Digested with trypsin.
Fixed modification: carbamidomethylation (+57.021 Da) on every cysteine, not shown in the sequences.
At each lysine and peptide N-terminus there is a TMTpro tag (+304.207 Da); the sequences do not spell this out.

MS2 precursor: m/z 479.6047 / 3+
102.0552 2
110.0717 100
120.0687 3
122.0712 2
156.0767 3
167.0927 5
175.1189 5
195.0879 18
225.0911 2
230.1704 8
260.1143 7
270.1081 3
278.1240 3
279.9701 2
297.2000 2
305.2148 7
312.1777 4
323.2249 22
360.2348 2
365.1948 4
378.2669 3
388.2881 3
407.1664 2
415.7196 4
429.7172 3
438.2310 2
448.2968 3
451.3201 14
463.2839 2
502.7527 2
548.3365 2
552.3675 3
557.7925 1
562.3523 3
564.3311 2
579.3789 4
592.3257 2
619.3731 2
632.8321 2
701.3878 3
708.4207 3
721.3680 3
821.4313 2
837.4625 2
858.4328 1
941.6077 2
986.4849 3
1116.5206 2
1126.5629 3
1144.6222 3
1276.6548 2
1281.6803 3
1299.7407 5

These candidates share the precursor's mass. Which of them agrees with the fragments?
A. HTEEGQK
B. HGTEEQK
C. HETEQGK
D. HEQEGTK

Choice B (HGTEEQK).

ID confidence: 95%
Annotation: 102.06 is immonium E; 110.07 is immonium H; 305.21 is tag ion; 365.19 is b4(2+); 429.72 is b5(2+); 451.32 is y1; 562.35 is y2-NH3; 579.38 is y2; 708.42 is y3; 837.46 is y4; 858.43 is b5; 986.48 is b6